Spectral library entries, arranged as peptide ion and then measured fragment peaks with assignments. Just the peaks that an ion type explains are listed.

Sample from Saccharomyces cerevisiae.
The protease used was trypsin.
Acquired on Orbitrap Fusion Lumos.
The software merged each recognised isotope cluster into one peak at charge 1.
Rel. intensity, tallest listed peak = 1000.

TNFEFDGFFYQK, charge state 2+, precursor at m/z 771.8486
1) [188.103, 61] = a(2)
2) [198.087, 70] = b(2)-18
3) [199.072, 104] = b(2)-17
4) [216.098, 1000] = b(2)
5) [249.123, 166] = internal-FE-28
6) [257.161, 106] = y(2)-18
7) [258.145, 209] = y(2)-17
8) [275.172, 150] = y(2)
9) [277.119, 186] = internal-FE
10) [292.129, 100] = internal-YQ
11) [311.140, 65] = internal-FY
12) [320.125, 140] = internal-FDG
13) [346.140, 83] = b(3)-17
14) [352.166, 78] = internal-GFF
15) [363.167, 227] = b(3)
16) [438.235, 363] = y(3)
17) [439.198, 83] = internal-FYQ
18) [467.193, 92] = internal-FDGF
19) [475.182, 60] = b(4)-17
20) [585.304, 259] = y(4)
21) [732.367, 74] = y(5)
22) [789.393, 430] = y(6)
23) [904.419, 456] = y(7)
24) [1051.487, 854] = y(8)
25) [1162.519, 83] = y(9)-18
26) [1180.528, 455] = y(9)
27) [1327.595, 464] = y(10)
Probability correct: 99%

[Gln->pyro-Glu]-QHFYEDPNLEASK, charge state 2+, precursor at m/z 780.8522
1) [221.103, 256] = a(2)
2) [234.145, 109] = y(2)
3) [249.098, 1000] = b(2)
4) [305.182, 121] = y(3)
5) [396.168, 438] = b(3)
6) [434.225, 107] = y(4)
7) [440.212, 188] = internal-DPNL
8) [531.236, 142] = a(4)
9) [559.232, 105] = b(4)
10) [688.274, 95] = b(5)
11) [758.406, 622] = y(7)
12) [803.301, 234] = b(6)
13) [873.433, 151] = y(8)
14) [1002.475, 208] = y(9)
15) [1014.400, 103] = b(8)
16) [1165.541, 299] = y(10)
17) [1312.606, 183] = y(11)
Probability correct: 99%

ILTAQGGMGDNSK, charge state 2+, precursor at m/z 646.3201
1) [199.180, 609] = a(2)
2) [215.139, 110] = internal-LT
3) [227.176, 433] = b(2)
4) [310.214, 128] = b(3)-18
5) [328.224, 135] = b(3)
6) [331.161, 139] = y(3)-17
7) [348.187, 172] = y(3)
8) [520.235, 170] = y(5)
9) [708.298, 257] = y(7)
10) [765.321, 851] = y(8)
11) [875.362, 99] = y(9)-18
12) [876.354, 325] = y(9)-17
13) [893.380, 366] = y(9)
14) [964.414, 442] = y(10)
15) [1065.464, 1000] = y(11)
16) [1178.553, 100] = y(12)
Probability correct: 99%

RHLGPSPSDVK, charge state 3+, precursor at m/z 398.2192
1) [246.181, 639] = y(2)
2) [277.141, 319] = b(2)-17
3) [294.168, 917] = b(2)
4) [300.119, 704] = internal-PSD
5) [315.678, 406] = b(6)-18^2
6) [407.251, 451] = b(3)
7) [436.282, 338] = a(4)
8) [464.274, 1000] = b(4)
9) [545.295, 440] = y(5)
10) [648.361, 393] = b(6)
Probability correct: 99%